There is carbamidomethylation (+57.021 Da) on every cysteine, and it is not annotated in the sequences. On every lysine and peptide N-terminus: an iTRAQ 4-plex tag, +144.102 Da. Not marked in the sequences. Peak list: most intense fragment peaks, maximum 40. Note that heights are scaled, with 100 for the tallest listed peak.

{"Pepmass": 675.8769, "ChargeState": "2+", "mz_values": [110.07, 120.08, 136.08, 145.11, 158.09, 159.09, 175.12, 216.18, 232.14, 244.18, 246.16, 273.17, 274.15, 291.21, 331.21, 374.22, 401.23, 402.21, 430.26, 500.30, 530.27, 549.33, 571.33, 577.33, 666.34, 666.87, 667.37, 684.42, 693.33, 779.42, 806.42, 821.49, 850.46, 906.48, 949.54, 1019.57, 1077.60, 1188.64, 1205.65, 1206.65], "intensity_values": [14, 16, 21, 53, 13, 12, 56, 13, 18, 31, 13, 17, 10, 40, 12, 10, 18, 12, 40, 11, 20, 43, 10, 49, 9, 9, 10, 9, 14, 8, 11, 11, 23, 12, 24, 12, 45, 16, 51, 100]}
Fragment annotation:
y1 175.12
y7 821.49
y8 949.54
y10 1077.60
b1 274.15
b3 402.21
b4 530.27
b5 693.33
b6 806.42
y1-NH3 158.09
a1 246.16
a3 374.22
parent-H2O++ 666.87
parent-NH3++ 667.37
Y immonium 136.08
cleaved tag 145.11
Peptide: EGAQYLLSGLR
Estimated confidence: probable
Molecular formula: C57[13C]3H99N16[15N]O18; Precursor error: -2.4 ppm; Explained intensity: 36%; Bond coverage: 6 of 10; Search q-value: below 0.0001; Source protein: Galactoside alpha-(1,2)-fucosyltransferase 1 (Fut1, O09160); Location: 195-205; Organism: Mus musculus; Measured neutral mass: 1349.739 Da; Order not shown by the fragments: G2-A3, L7-L10

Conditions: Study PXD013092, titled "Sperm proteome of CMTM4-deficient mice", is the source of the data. The sample analysed here came from Mus musculus. The sample: material: sperm; itraq mix: Cmtm4 knockout and wild type. Enzyme used for proteolysis: trypsin. Instrument: Q Exactive.